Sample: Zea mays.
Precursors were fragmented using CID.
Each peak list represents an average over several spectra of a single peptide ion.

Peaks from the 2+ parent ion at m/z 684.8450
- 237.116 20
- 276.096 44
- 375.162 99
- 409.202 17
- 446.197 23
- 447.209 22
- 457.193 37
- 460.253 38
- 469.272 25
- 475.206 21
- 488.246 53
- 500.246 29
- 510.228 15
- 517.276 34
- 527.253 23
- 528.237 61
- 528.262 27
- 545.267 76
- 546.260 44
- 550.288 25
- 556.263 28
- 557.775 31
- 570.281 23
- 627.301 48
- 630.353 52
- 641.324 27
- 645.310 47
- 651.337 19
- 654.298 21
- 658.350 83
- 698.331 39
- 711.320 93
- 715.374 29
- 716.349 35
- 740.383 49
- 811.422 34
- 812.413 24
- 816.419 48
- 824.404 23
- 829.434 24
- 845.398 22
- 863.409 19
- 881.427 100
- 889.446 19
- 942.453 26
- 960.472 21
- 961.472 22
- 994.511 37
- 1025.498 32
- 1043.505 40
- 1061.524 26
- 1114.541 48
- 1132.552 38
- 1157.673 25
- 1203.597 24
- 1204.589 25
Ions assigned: y2 237.116 | b3 276.096 | b4 375.162 | y4 409.202 | a5 460.253 | b5 488.246 | a6 517.276 | b6-H2O 527.253 | b6 545.267 | a7 630.353 | y7 654.298 | b7 658.350 | y8 711.320 | b8 715.374 | b9 816.419 | y9 824.404 | y10-H2O 863.409 | y10 881.427 | b11-H2O 942.453 | b11 960.472 | b11 13C 961.472 | y11 994.511 | b12-H2O 1043.505 | b12 1061.524 | b13-H2O 1114.541 | b13 1132.552 | b14 1203.597 | b14 13C 1204.589
Rank 1: SGMVLGLGTGSTAAF
Estimated confidence: 0.99
Elemental formula: C59H97N15O20S
Monoisotopic mass: 1367.6755 Da
Bond coverage: 11 of 14
Residues the ladder does not order: S1-M3, G10-S11